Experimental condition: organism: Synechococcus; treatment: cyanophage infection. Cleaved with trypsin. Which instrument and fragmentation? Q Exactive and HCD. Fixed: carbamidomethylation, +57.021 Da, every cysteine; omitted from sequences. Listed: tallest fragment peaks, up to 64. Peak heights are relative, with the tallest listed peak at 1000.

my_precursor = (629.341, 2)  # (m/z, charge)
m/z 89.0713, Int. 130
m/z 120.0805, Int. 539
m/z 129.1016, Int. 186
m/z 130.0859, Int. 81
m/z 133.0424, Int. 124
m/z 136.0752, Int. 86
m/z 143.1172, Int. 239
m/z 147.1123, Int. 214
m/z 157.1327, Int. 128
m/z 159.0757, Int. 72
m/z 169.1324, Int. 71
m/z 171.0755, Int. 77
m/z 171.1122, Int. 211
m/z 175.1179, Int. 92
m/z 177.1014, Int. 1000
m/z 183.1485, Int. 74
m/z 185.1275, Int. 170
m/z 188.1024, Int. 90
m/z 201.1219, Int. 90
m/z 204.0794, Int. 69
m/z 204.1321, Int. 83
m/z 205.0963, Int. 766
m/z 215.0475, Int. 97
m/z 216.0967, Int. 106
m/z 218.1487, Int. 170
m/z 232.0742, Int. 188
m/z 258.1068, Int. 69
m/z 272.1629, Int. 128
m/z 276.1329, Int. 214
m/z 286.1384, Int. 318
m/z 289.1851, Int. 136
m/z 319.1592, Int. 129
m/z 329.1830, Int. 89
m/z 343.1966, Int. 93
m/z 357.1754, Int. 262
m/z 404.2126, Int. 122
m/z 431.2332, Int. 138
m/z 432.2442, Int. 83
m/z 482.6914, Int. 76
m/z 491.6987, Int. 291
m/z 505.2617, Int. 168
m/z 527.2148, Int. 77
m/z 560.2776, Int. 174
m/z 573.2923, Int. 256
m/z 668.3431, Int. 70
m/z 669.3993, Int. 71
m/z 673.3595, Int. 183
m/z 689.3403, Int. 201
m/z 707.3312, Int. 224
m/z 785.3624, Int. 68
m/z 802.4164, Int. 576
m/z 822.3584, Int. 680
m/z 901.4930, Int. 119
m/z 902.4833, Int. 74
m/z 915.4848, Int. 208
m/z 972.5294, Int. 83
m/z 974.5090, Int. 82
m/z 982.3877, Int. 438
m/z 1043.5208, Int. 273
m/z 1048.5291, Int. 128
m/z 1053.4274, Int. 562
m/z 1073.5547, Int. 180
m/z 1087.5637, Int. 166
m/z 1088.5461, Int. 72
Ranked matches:
  VADAVIEQLN[Deamidated]GK, 0.99
Formula: C54H92N14O20 | Calculated monoisotopic mass: 1256.6612 Da | Matched intensity: 25% | Cleavages seen: 9 of 11 | Neutral mass: 1256.667 Da
Annotation: y7 at 802.42; b3 at 286.14; b4 at 357.18; a2 at 143.12; y1 at 147.11; b2 at 171.11; y6 at 689.34; y1-H2O at 129.10; y10 at 1087.56; y3 at 319.16; y8 at 901.49; a4 at 329.18; y4 at 432.24; y2 at 204.13; y9 at 972.53; y1-NH3 at 130.09; int(ADA) at 258.11